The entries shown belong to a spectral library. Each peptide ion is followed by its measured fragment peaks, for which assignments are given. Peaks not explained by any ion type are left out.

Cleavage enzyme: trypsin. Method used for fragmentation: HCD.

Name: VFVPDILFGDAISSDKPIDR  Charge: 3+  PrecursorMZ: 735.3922
120.080: 10 <imm F>
175.118: 13 <y1>
213.086: 26 <int. PD>
219.149: 56 <a2>
229.119: 5 <int. DI>
247.144: 100 <b2>
326.172: 34 <int. PDI>
346.216: 8 <b3>
425.239: 6 <int. VPDI>
439.256: 18 <int. PDIL>
500.283: 22 <y4>
620.324: 16 <y17³⁺>
628.374: 21 <y5>
637.326: 20 <y12²⁺>
710.860: 31 <y13²⁺>
767.402: 26 <y14²⁺>
823.953: 11 <y15²⁺>
830.433: 9 <y7>
881.448: 9 <y16²⁺>
881.951: 11 <y16²⁺+i>
917.467: 30 <y8>
929.985: 68 <y17²⁺>
979.504: 9 <y18²⁺>
1030.541: 12 <y9>
1101.585: 12 <y10>
1273.649: 36 <y12>
1420.705: 25 <y13>
Confidence: very strong

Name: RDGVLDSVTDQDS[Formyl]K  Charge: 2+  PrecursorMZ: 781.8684
129.102: 44 <y1-H2O>
130.085: 29 <y1-NH3>
147.112: 79 <y1>
262.140: 45 <y2>
377.165: 35 <y3>
488.204: 32 <y4-NH3>
505.224: 35 <y4>
656.334: 75 <b6>
721.301: 25 <y6>
772.859: 34 <precursor-H2O²⁺>
773.365: 59 <precursor-NH3²⁺>
842.444: 31 <b8>
907.404: 41 <y8>
943.481: 29 <b9>
1058.513: 100 <b10>
1186.583: 24 <b11>
1301.602: 64 <b12>
Confidence: strong